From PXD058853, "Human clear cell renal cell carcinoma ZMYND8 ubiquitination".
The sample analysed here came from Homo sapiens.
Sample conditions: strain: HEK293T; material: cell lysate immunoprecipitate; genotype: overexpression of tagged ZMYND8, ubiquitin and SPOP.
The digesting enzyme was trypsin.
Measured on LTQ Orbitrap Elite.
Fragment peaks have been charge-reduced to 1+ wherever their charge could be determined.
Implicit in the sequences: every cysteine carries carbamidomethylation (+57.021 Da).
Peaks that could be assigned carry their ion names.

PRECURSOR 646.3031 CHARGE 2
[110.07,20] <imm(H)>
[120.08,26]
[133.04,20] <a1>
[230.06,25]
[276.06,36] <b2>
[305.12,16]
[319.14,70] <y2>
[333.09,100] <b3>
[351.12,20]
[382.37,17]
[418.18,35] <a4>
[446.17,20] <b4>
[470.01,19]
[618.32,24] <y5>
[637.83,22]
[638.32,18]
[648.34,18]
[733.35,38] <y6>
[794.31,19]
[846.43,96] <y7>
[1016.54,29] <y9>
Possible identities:
1. CDGLIDSLVHY (secure)
Mods: only the fixed ones
Molecular formula: C56H86N14O19S
Matched intensity: 71%
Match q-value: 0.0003
Source protein: Plakophilin-2 (PKP2, Q99959)
Position in protein: 579-589
Protein's organism: Homo sapiens
Measured neutral mass: 1290.592 Da
Cleavage: one end was not made by the enzyme
Order taken from the database: C1-D2, S7-V9, H10-Y11